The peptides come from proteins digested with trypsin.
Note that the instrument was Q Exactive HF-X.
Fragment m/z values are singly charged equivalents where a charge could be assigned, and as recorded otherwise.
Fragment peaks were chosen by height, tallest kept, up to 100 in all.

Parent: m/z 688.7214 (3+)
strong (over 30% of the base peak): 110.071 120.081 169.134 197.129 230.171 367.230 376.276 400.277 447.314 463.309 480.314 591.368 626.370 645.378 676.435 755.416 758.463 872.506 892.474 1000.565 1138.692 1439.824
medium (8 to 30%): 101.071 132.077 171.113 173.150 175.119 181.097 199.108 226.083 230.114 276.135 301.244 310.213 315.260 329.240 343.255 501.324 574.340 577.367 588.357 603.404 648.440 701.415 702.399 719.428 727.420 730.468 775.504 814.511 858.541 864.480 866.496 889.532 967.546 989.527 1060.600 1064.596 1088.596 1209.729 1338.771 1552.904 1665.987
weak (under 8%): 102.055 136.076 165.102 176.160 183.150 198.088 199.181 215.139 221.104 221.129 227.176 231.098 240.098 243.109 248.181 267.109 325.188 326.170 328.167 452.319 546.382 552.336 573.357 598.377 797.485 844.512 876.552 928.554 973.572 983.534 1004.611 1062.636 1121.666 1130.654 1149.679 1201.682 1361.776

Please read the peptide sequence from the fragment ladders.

Neutral precursor mass: 2063.142 Da, from m/z 688.7214 at charge 3+.

We read the y series from the C-terminus, starting from water plus a proton (19.018):
y1 376.276: +357.258 = K(+229.16)
y2 463.309: +87.033 = S
y3 591.368: +128.059 = Q
y4 719.428: +128.060 = Q
y5 866.496: +147.068 = F
y6 967.546: +101.050 = T
y7 1064.596: +97.050 = P
Spacing between the final y ion and MH+: 999.55 = an unresolved gap

Take a proton (1.007) as the start and read the b series from the N-terminus:
b1 343.255: +342.248 = L/I with the terminal +229.16
b2 400.277: +57.022 = G
b3 501.324: +101.047 = T
b4 588.357: +87.033 = S
b5 645.378: +57.021 = G
b6 758.463: +113.085 = L/I
b7 872.506: +114.043 = N
b8 1000.565: +128.059 = Q

The assignment is (tmt)-LGTSGLNQPTFQQSK(tmt), and calculation gives its mass as 2063.142 Da. The steps do not tell L from I, so the letters chosen there are not shown by the ladders.

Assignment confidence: 99%
Assigned peaks:
376.276 y1
463.309 y2
591.368 y3
719.428 y4
866.496 y5
967.546 y6
1064.596 y7
343.255 b1
400.277 b2
501.324 b3
588.357 b4
645.378 b5
758.463 b6
872.506 b7
1000.565 b8
573.357 y3-H2O
574.340 y3-NH3
701.415 y4-H2O
702.399 y4-NH3
983.534 b8-NH3
315.260 a1
730.468 a6
844.512 a7
101.071 immonium Q
120.081 immonium F
230.171 whole tag